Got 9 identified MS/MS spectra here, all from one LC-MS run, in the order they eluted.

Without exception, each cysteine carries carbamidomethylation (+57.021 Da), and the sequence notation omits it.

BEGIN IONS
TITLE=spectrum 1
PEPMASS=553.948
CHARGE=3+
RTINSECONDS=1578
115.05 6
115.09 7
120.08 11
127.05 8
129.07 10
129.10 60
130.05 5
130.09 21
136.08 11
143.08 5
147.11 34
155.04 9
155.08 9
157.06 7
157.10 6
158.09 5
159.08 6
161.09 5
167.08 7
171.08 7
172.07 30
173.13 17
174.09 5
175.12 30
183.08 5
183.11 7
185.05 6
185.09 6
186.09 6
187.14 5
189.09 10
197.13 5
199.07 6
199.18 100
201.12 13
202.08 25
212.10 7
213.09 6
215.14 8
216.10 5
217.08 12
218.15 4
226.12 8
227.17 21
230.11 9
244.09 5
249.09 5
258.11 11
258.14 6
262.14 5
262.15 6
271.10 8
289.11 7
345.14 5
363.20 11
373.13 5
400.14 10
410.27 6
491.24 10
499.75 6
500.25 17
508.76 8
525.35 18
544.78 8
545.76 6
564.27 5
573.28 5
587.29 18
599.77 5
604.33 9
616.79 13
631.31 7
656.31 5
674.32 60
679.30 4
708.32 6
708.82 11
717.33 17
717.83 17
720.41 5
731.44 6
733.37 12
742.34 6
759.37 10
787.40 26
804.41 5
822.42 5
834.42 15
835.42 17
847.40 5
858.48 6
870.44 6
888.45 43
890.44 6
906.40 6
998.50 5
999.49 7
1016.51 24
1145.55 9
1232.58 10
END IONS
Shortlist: {"LISNSEQTLSSHTSR": 0.99}
PTMs: none; Intensity explained: 56%; Backbone bonds with an ion: 12 of 14; Protein match: tRNA (guanine(10)-N(2))-methyltransferase TRMT11 (TRMT11, A0A671X4H8)
Annotation: 158.09 y1-NH3, 161.09 TS-CO internal, 171.08 TS-H2O internal, 173.13 IS-CO internal, 174.09 SN-CO internal, 175.12 y1, 183.11 IS-H2O internal, 187.14 TL-CO internal, 189.09 TS internal, 197.13 TL-H2O internal, 199.07 SE-H2O internal, 199.18 a2, 201.12 IS internal, 202.08 SN internal, 212.10 QT-H2O internal, 215.14 TL internal, 217.08 SE internal, 227.17 b2, 230.11 QT internal, 258.11 EQ internal, 262.15 y2, 271.10 SNS-H2O internal, 289.11 SNS internal, 345.14 SEQ internal, 363.20 y3, 499.75 y9-H2O++, 500.25 y4, 508.76 y9++, 564.27 y10-H2O++, 573.28 y10++, 587.29 y5, 616.79 y11++, 656.31 y6-H2O, 674.32 y6, 708.32 y13-H2O++, 708.82 y13-NH3++, 717.33 y13++, 717.83 y13++ M+1, 787.40 y7, 870.44 y8-H2O, 888.45 y8, 998.50 y9-H2O, 999.49 y9-NH3, 1016.51 y9, 1145.55 y10, 1232.58 y11

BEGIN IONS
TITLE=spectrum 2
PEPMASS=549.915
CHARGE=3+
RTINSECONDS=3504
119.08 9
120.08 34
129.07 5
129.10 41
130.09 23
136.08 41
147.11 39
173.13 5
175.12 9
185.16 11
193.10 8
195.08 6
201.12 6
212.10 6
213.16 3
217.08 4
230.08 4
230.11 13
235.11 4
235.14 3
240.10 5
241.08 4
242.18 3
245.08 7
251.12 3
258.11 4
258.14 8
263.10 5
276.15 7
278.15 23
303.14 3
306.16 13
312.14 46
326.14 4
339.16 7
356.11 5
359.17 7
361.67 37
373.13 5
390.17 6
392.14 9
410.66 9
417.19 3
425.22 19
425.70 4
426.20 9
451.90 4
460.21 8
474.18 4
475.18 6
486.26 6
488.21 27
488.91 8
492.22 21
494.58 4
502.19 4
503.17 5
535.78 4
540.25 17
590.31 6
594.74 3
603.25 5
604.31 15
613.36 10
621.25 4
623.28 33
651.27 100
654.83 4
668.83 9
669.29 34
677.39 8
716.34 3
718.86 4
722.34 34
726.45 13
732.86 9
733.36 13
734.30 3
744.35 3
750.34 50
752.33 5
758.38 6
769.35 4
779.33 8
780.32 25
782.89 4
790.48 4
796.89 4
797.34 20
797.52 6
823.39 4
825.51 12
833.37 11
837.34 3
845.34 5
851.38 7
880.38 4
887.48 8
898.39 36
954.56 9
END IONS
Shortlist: {"SDREYVTQEDFMK": 0.99}
PTMs: none; Intensity explained: 62%; Backbone bonds with an ion: 10 of 12; Protein match: 26S proteasome regulatory subunit 10B (PSMC6, A0A671TXD8)
Annotation: 120.08 imm(F), 129.10 y1-H2O, 130.09 y1-NH3, 136.08 imm(Y), 147.11 y1, 173.13 VT-CO internal, 201.12 VT internal, 212.10 TQ-H2O internal, 217.08 ED-CO internal, 230.11 TQ internal, 235.11 DF-CO internal, 240.10 QE-H2O internal, 245.08 ED internal, 258.11 QE internal, 263.10 DF internal, 278.15 y2, 326.14 b5++, 359.17 b3, 373.13 QED internal, 390.17 y6-H2O++, 392.14 EDF internal, 417.19 b7-H2O++, 425.22 y3, 426.20 b7++, 460.21 a4, 474.18 TQED internal, 488.21 b4, 540.25 y4, 603.25 b10-H2O++, 623.28 a5, 651.27 b5, 669.29 y5, 722.34 a6, 750.34 b6, 779.33 y6-H2O, 780.32 y6-NH3, 797.34 y6, 823.39 a7, 833.37 b7-H2O, 851.38 b7, 880.38 y7-H2O, 898.39 y7
Further peaks fit a co-eluting peptide: RTLDEEARVHEQQLGEMR, charge 4, m/z 550.03; its peaks: 175.12 y1, 306.16 y2, 486.26 b4, 492.22 y4, 733.36 y6, 744.35 b6

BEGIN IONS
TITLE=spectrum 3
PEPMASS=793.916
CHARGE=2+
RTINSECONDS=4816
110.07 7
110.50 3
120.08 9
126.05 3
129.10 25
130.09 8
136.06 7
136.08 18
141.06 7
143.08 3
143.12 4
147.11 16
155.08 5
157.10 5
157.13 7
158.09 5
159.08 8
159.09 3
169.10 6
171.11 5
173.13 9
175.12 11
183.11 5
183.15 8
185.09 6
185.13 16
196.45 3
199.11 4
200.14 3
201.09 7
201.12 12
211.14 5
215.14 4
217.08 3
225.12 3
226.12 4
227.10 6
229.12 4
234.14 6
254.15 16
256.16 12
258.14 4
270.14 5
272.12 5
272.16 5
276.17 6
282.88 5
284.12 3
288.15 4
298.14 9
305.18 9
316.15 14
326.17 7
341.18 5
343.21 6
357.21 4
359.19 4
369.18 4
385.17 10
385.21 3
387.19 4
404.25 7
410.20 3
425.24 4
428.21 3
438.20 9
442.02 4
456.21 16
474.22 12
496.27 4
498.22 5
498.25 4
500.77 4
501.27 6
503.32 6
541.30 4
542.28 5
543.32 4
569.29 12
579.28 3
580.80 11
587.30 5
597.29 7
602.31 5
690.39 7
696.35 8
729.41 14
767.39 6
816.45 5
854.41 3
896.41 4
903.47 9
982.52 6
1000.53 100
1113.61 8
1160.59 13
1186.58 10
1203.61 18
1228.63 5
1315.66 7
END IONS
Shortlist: {"ASLSDLPSSPEVVASK": 0.99}
PTMs: none; Intensity explained: 51%; Backbone bonds with an ion: 13 of 15; Protein match: Non-muscle caldesmon-like (lsp1a, A0A671U8L8)
Annotation: 129.10 y1-H2O, 130.09 y1-NH3, 141.06 b2-H2O, 147.11 y1, 159.08 b2, 234.14 y2, 254.15 b3-H2O, 258.14 VAS internal, 272.12 PSS internal, 272.16 b3, 288.15 y3-NH3, 298.14 LSD-H2O internal, 305.18 y3, 316.15 LSD internal, 326.17 DLP internal, 341.18 b4-H2O, 357.21 VVAS internal, 359.19 b4, 369.18 PSSP internal, 385.21 LPSS internal, 404.25 y4, 425.24 PEVV internal, 456.21 b5-H2O, 474.22 b5, 496.27 PEVVA internal, 498.22 PSSPE internal, 500.77 y10++, 503.32 y5, 569.29 b6-H2O, 587.30 b6, 597.29 PSSPEV internal, 729.41 y7, 816.45 y8, 903.47 y9, 982.52 y10-H2O, 1000.53 y10, 1113.61 y11, 1228.63 y12, 1315.66 y13

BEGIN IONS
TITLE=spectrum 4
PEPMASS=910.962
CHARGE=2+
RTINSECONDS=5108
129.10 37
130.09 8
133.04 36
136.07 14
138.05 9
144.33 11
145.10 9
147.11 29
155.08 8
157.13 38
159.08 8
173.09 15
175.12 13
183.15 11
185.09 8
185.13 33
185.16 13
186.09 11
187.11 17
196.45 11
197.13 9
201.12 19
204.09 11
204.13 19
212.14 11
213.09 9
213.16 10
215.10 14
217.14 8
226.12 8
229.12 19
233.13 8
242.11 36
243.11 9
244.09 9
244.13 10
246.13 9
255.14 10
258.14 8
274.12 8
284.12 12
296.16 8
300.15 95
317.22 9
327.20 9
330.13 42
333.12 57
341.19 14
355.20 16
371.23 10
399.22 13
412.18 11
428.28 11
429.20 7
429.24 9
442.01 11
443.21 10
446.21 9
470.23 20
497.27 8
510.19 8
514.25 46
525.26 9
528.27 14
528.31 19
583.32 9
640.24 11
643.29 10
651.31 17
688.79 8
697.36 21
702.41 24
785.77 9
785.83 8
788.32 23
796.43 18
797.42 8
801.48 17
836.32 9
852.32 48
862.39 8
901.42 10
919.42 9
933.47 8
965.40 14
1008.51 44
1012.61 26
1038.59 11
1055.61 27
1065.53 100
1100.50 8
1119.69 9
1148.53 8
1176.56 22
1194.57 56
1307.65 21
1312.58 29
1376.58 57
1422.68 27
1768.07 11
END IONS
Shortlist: {"AIDVDIEGPDVNIEGHK": 0.90}
PTMs: none; Intensity explained: 41%; Backbone bonds with an ion: 13 of 16; Protein match: AHNAK nucleoprotein (AHNAK, A0A671VWS5)
Annotation: 129.10 y1-H2O, 130.09 y1-NH3, 147.11 y1, 157.13 a2, 185.13 b2, 284.12 EGP internal, 300.15 b3, 327.20 VNI internal, 330.13 DVD internal, 341.19 y3, 371.23 a4, 399.22 b4, 443.21 IDVD internal, 470.23 y4, 514.25 b5, 583.32 y5, 697.36 y6, 796.43 y7, 1008.51 y9, 1065.53 y10, 1176.56 y11-H2O, 1194.57 y11, 1307.65 y12, 1422.68 y13

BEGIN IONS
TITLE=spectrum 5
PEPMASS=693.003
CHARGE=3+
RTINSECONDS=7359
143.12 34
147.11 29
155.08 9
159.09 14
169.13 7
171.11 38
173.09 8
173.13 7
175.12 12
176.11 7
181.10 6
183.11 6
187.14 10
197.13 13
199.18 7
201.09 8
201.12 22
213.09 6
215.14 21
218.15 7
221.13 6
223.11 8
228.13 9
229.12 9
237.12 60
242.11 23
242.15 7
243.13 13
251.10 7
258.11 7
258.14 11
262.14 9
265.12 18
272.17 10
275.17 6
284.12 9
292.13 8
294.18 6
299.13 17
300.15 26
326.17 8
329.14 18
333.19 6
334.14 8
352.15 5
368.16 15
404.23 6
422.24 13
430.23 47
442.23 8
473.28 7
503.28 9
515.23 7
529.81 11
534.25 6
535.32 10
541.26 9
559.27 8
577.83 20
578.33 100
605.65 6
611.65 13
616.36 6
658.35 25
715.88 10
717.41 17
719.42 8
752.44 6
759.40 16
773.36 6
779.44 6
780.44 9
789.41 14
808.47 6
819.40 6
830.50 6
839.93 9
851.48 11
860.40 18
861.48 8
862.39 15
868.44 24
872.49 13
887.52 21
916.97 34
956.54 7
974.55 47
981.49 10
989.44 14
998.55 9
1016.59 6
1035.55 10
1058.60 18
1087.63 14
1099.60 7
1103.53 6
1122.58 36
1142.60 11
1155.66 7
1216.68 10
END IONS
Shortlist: {"AEQIYQELLESDLDPADK": 0.90}
PTMs: none; Intensity explained: 13%; Backbone bonds with an ion: 10 of 17; Protein match: Interferon-induced protein with tetratricopeptide repeats 1-like (LOC115591872, A0A671V1J9)
Annotation: 147.11 y1, 173.09 a2, 201.09 b2, 262.14 y2, 329.14 b3, 430.23 y4, 442.23 b4, 773.36 y7, 860.40 y8, 862.39 b7, 989.44 y9
Further peaks fit a co-eluting peptide: GIEISGLTLNLEK, charge 2, m/z 693.89; its peaks: 171.11 b2, 300.15 b3, 503.28 y4, 616.36 y5, 717.41 y6, 830.50 y7, 887.52 y8, 974.55 y9, 998.55 b10, 1087.63 y10, 1216.68 y11

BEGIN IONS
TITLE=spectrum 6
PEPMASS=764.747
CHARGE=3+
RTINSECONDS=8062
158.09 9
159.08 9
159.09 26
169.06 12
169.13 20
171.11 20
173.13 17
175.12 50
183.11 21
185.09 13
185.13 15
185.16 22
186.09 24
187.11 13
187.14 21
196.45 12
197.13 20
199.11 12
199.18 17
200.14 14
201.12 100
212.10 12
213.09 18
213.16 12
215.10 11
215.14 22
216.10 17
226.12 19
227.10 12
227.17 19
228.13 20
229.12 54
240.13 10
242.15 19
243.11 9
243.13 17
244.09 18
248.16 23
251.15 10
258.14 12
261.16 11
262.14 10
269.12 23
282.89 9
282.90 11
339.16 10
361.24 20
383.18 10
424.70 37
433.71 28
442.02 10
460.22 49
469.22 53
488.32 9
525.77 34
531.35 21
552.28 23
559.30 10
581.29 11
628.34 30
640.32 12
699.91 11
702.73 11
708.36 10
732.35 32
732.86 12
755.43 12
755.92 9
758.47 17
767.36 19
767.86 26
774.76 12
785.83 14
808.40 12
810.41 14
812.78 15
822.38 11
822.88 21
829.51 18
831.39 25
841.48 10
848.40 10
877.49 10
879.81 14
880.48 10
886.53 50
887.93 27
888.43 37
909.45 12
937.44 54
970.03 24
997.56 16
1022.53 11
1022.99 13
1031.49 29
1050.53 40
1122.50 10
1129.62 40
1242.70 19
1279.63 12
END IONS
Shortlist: {"EGHRDVATALLDQGANLGIITK": 0.99}
PTMs: none; Intensity explained: 31%; Backbone bonds with an ion: 11 of 21; Protein match: Ankyrin 3 (ANK3, A0A671XW42)
Annotation: 159.08 a2, 169.06 b2-H2O, 243.11 GAN internal, 248.16 y2, 361.24 y3, 383.18 b7++, 424.70 b8-H2O++, 433.71 b8++, 460.22 b9-H2O++, 469.22 b9++, 525.77 b10++, 531.35 y5, 755.43 y15-H2O++, 755.92 y15-NH3++, 758.47 y7, 829.51 y8, 848.40 b8-H2O, 886.53 y9, 909.45 a9, 937.44 b9, 997.56 y10-NH3, 1022.53 a10, 1050.53 b10, 1129.62 y11, 1242.70 y12

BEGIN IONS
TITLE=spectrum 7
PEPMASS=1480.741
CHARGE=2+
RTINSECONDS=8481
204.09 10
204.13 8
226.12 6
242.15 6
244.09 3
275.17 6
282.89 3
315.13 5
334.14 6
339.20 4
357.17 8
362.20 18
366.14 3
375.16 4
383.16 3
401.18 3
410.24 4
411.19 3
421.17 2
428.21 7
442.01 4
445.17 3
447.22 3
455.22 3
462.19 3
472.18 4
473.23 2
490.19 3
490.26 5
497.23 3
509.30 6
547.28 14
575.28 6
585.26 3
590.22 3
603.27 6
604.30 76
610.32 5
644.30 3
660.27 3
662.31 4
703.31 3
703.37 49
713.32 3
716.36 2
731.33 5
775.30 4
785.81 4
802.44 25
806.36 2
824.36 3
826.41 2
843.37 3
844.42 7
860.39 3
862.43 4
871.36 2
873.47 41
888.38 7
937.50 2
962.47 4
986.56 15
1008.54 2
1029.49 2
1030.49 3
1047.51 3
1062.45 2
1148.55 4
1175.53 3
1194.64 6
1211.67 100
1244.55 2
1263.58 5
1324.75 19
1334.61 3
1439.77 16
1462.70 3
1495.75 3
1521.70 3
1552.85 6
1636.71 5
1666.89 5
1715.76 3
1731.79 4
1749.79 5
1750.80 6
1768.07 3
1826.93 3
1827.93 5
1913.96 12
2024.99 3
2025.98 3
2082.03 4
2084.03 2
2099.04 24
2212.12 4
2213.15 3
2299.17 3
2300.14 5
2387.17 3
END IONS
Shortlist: {"LQDAFSSIGQSCNLDLPQIAVVGGQSAGK": 0.99}
PTMs: only the fixed ones; Intensity explained: 79%; Backbone bonds with an ion: 24 of 28
Annotation: 204.13 y2, 226.12 PQ internal, 242.15 b2, 244.09 QD internal, 275.17 y3, 315.13 QDA internal, 334.14 DAF internal, 339.20 LPQ internal, 357.17 b3, 362.20 y4, 410.24 PQIA internal, 411.19 b4-NH3, 421.17 DAFS internal, 428.21 b4, 462.19 QDAF internal, 473.23 y5-NH3, 490.26 y5, 509.30 PQIAV internal, 547.28 y6, 575.28 b5, 604.30 y7, 644.30 b6-H2O, 662.31 b6, 703.37 y8, 731.33 b7-H2O, 802.44 y9, 844.42 b8-H2O, 862.43 b8, 873.47 y10, 986.56 y11, 1029.49 b10-H2O, 1030.49 b10-H2O M+1, 1047.51 b10, 1194.64 y13-NH3, 1211.67 y13, 1324.75 y14, 1439.77 y15, 1521.70 b14, 1552.85 y16, 1636.71 b15, 1666.89 y17, 1731.79 b16-H2O, 1749.79 b16, 1750.80 b16 M+1, 1826.93 y18, 1827.93 y18 M+1, 1913.96 y19, 2024.99 y20-NH3, 2025.98 y20-NH3 M+1, 2082.03 y21-NH3, 2099.04 y21, 2212.12 y22, 2299.17 y23

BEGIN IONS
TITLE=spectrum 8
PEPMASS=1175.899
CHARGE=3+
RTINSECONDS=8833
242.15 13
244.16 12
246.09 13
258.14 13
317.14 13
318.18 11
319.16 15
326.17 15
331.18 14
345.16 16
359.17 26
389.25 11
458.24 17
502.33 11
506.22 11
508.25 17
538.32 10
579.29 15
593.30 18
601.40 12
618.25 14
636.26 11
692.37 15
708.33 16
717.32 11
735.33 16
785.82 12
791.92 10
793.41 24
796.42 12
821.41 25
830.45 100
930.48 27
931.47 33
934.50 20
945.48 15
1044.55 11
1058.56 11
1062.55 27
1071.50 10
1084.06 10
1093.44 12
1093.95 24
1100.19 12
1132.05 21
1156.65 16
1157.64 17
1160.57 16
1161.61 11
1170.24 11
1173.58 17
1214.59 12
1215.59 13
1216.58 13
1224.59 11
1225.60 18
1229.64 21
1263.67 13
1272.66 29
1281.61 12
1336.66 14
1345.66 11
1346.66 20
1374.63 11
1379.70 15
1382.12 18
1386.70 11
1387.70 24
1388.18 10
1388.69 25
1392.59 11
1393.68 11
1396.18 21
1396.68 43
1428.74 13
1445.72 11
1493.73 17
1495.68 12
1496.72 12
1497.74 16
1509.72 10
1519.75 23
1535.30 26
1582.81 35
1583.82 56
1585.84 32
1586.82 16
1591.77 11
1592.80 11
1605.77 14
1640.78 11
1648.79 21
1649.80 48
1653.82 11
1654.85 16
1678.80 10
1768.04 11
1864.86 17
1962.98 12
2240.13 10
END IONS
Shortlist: {"TQSGDFVTLEEGKGDLEEYGVDLLHTVFQNGK": 0.90}
PTMs: none; Intensity explained: 20%; Backbone bonds with an ion: 12 of 31; Protein match: Nicotinamide phosphoribosyltransferase (NAMPT, A0A671Z1Z0)
Annotation: 317.14 b3, 318.18 y3, 593.30 y5, 618.25 b6-H2O, 636.26 b6, 692.37 y6, 717.32 b7-H2O, 735.33 b7, 793.41 y7, 930.48 y8, 1156.65 y10, 1170.24 precursor-NH3+++, 1215.59 y22-H2O++, 1224.59 y22++, 1336.66 y24-H2O++, 1345.66 y24++, 1374.63 b13-H2O, 1396.18 y25++, 1396.68 y25++ M+1, 1445.72 y26++, 1648.79 y30++

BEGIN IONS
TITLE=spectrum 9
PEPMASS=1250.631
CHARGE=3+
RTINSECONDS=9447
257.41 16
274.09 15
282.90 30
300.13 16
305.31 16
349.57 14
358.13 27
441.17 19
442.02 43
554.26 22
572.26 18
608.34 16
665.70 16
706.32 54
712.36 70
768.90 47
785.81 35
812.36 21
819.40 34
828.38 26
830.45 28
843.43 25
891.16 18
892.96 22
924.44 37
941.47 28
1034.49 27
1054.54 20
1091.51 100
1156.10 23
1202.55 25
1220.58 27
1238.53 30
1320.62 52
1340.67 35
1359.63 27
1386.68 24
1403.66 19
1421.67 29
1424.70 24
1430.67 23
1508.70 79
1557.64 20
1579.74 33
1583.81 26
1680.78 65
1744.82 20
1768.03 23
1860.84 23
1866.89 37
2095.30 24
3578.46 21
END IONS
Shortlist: {"NNETLQQILTNATIMVVSVTASTTQGSQLSDDELK": 0.90}
PTMs: none; Intensity explained: 52%; Backbone bonds with an ion: 16 of 34; Protein match: U4/U6 small nuclear ribonucleoprotein Prp31 (PRPF31, A0A671XIM9)
Annotation: 358.13 b3, 441.17 b4-H2O, 554.26 b5-H2O, 572.26 b5, 706.32 y6, 819.40 y7, 828.38 b7, 924.44 b8-NH3, 941.47 b8, 1034.49 y9, 1054.54 b9, 1091.51 y10, 1202.55 y11-NH3, 1320.62 y12, 1340.67 b12, 1403.66 y13-H2O, 1421.67 y13, 1424.70 b13-NH3, 1508.70 y14, 1579.74 y15, 1680.78 y16, 1866.89 y18

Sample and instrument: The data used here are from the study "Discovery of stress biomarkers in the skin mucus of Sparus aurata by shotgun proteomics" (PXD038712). The analysed material came from Sparus aurata. Experimental condition: material: skin mucus; treatment: hypoxia. Cleavage enzyme: trypsin. The mass spectrometer was Q Exactive.